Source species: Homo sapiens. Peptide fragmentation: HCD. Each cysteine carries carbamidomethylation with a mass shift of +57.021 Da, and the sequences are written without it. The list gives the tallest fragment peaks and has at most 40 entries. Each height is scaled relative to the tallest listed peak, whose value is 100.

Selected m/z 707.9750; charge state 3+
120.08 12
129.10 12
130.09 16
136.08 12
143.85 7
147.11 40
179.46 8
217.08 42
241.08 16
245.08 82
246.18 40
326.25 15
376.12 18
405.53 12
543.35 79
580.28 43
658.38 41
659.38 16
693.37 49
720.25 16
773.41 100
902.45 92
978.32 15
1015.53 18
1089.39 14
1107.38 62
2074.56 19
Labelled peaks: y_1-H2O (129.10); y_1-NH3 (130.09); y_1 (147.11); a_2 (217.08); b_2 (245.08); y_2 (246.18); b_3 (376.12); y_5 (543.35); y_6 (658.38); b_6 (720.25); y_7 (773.41); y_8 (902.45); y_9 (1015.53); b_9 (1107.38)
Candidates:
  DEMSEQEEELEDDPTVVK, very high
Mods: none; Formula: C86H136N20O40S; Monoisotopic mass: 2120.8943 Da; Error: +4.2 ppm; Share of listed intensity explained: 73%; Bond coverage: 10 of 17; Source protein: Mitochondrial transcription rescue factor 1 (MTRES1, Q9P0P8); Residues: 113-130; Taxon: Homo sapiens; Precursor neutral mass: 2120.903 Da; Order not fixed by the main ion series: D1-E2, S4-Q6, P14-V16